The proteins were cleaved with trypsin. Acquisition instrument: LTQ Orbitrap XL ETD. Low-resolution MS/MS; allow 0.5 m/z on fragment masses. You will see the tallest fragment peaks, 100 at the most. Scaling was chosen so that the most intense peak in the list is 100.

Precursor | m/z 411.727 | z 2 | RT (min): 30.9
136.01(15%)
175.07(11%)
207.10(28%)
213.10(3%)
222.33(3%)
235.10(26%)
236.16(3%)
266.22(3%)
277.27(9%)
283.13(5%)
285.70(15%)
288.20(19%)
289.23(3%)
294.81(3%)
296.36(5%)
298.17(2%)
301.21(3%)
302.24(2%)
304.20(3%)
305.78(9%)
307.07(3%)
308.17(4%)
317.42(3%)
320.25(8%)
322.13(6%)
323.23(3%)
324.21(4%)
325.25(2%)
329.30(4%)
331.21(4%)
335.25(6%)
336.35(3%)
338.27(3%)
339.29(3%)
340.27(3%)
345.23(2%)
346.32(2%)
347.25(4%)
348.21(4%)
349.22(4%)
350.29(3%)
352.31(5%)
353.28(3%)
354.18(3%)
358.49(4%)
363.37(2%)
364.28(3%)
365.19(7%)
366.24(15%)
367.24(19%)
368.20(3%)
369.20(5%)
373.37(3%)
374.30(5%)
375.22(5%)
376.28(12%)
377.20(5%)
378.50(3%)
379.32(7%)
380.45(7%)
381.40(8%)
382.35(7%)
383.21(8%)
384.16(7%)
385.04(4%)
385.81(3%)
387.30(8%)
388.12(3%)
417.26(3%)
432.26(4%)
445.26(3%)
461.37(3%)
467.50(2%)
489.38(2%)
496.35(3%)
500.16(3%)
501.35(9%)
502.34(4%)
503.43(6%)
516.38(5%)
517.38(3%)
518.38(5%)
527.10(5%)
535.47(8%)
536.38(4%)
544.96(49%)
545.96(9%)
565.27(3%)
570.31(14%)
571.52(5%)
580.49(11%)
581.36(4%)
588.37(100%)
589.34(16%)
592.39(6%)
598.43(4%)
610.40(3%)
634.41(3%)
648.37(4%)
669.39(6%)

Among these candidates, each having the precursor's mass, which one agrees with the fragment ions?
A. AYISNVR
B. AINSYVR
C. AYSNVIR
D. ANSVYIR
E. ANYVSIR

Which one? C, AYSNVIR.

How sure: confident, 99%
Peak labels:
y_5: 588.37
a_2: 207.10
b_2: 235.10
y_2: 288.20
y_5 iso1: 589.34
Y immonium: 136.01
y_5-H2O: 570.31
y_6 2+: 376.28
y_1: 175.07
y_4: 501.35
y_3: 387.30
b_3: 322.13
b_6: 648.37
y_4 iso1: 502.34
b_3-H2O: 304.20
y_3 iso1: 388.12